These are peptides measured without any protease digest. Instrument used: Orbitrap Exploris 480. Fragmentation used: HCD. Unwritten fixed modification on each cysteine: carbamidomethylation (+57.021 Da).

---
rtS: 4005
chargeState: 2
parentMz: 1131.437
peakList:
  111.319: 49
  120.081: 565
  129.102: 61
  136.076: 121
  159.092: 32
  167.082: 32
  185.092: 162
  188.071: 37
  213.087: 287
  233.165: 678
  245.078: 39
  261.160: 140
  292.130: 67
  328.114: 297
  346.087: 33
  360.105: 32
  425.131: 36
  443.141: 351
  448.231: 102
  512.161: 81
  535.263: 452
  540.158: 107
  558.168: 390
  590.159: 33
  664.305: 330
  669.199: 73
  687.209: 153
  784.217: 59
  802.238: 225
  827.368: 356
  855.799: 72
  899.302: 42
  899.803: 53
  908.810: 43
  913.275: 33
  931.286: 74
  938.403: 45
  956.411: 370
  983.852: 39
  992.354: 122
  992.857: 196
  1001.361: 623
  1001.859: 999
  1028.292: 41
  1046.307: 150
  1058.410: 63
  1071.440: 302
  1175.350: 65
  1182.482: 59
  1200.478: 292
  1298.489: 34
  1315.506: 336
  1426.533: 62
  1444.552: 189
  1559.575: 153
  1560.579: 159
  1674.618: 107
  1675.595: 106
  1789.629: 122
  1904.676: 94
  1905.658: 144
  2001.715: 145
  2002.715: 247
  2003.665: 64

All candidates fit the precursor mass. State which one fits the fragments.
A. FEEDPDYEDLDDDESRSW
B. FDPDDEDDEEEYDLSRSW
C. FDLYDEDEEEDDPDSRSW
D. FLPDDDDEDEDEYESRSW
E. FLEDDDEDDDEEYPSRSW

Answer D: FLPDDDDEDEDEYESRSW.

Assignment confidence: 99%
Assigned peaks:
mz,ion
292.130,y2
448.231,y3
535.263,y4
664.305,y5
827.368,y6
956.411,y7
1071.440,y8
1200.478,y9
1315.506,y10
1444.552,y11
1559.575,y12
1674.618,y13
1789.629,y14
1904.676,y15
2001.715,y16
1001.361,y16++
261.160,b2
938.403,y7-H2O
1182.482,y9-H2O
1298.489,y10-NH3
1426.533,y11-H2O
992.354,y16-H2O++
233.165,a2
185.092,PD-CO internal
213.087,PD internal
245.078,DE internal
328.114,PDD internal
346.087,DDD internal
360.105,DDE internal
443.141,PDDD internal
558.168,PDDDD internal
687.209,PDDDDE internal
120.081,immonium F
136.076,immonium Y
159.092,immonium W
992.857,y16-H2O++ M+1
1001.859,y16++ M+1
1560.579,y12 M+1
2002.715,y16 M+1